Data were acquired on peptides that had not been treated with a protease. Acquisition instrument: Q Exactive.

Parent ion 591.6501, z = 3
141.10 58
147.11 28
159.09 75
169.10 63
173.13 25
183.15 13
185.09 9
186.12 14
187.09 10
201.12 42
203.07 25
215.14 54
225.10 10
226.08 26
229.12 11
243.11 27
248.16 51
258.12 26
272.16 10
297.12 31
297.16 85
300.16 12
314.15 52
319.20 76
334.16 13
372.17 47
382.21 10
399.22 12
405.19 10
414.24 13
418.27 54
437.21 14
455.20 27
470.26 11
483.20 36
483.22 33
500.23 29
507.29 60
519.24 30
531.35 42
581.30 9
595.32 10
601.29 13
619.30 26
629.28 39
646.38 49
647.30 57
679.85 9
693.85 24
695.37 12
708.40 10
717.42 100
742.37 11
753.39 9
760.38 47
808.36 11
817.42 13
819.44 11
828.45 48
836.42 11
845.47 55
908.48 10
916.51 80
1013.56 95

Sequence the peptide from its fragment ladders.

Precursor at m/z 591.6501 and 3+, hence neutral mass 1771.928 Da.

From the C-terminus, the y series, with water plus one proton (19.018) as its origin:
y1 147.11: +128.09 = K
y2 248.16: +101.05 = T
y3 319.20: +71.04 = A
y4 418.27: +99.07 = V
y5 531.35: +113.08 = L/I
y6 646.38: +115.03 = D
y7 717.42: +71.04 = A
y8 845.47: +128.05 = Q
y9 916.51: +71.04 = A
y10 1013.56: +97.05 = P
Going from the last y ion to the whole peptide (MH+): 759.38 = residues not identified by this step

For the b series, read from the N-terminus and start from a proton (1.007):
b2 243.11: +242.10 = a mass that would fit N + Q
b3 314.15: +71.04 = A
b4 500.23: +186.08 = W
b5 647.30: +147.07 = F
b6 760.38: +113.08 = L/I

Combined: [242.10]AWFLPAQADLVATK. These steps give only the mass of each gap. L stands for leucine or isoleucine, which have the same mass.

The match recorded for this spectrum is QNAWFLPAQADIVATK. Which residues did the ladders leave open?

- QN: calculated 242.102, observed 242.10
The whole peptide comes to 1771.926 Da, against 1771.928 measured.

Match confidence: confident
Peak identities: 141.10 = internal-PA-CO | 147.11 = y1 | 159.09 = imm(W) | 169.10 = internal-PA | 201.12 = y4-NH3++ | 225.10 = b2-H2O | 226.08 = b2-NH3 | 229.12 = internal-DI | 243.11 = b2 | 248.16 = y2 | 258.12 = internal-AW | 272.16 = internal-VAT | 297.12 = b3-NH3 | 297.16 = internal-PAQ | 300.16 = internal-ADI | 314.15 = b3 | 319.20 = y3 | 334.16 = internal-WF | 372.17 = internal-NAW | 399.22 = internal-ADIV | 405.19 = internal-AWF | 414.24 = y8-H2O++ | 418.27 = y4 | 483.20 = b4-NH3 | 483.22 = internal-PAQAD | 500.23 = b4 | 507.29 = y10++ | 519.24 = internal-NAWF | 531.35 = y5 | 619.30 = a5 | 629.28 = b5-H2O | 646.38 = y6 | 647.30 = b5 | 717.42 = y7 | 742.37 = b6-H2O | 760.38 = b6 | 828.45 = y8-NH3 | 845.47 = y8 | 916.51 = y9 | 1013.56 = y10